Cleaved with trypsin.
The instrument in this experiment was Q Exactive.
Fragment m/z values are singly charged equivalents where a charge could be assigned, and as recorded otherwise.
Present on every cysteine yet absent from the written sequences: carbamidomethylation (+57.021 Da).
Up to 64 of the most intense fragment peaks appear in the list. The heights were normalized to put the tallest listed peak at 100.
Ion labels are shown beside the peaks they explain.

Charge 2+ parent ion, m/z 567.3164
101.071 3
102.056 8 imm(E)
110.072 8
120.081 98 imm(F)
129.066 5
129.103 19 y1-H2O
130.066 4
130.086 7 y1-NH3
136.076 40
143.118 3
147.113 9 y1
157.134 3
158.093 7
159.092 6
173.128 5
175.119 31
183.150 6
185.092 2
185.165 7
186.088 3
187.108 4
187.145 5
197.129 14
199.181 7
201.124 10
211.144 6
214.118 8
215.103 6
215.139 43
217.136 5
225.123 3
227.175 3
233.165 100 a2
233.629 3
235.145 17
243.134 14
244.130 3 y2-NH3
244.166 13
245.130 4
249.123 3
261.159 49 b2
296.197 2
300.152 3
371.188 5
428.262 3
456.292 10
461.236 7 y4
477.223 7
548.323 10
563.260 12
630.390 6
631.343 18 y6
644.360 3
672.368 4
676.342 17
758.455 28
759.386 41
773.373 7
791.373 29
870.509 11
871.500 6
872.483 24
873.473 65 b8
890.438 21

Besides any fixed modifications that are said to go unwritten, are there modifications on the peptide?
None to report.

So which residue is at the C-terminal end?
Residue: lysine (K).

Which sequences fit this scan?
FILEGLAENK
Confidence in the match: 95%
Not ruled out: none

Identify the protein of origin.
Uncharacterized protein (Tb03.27C5.410, Q57ZL7), residues 391 to 400.

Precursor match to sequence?
Error +4.8 ppm vs. calculated m/z 567.3137.

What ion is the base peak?
m/z 233.165 represents a2, namely the first 2 residues (FI), charge 1+, minus CO.

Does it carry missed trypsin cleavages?
None were missed.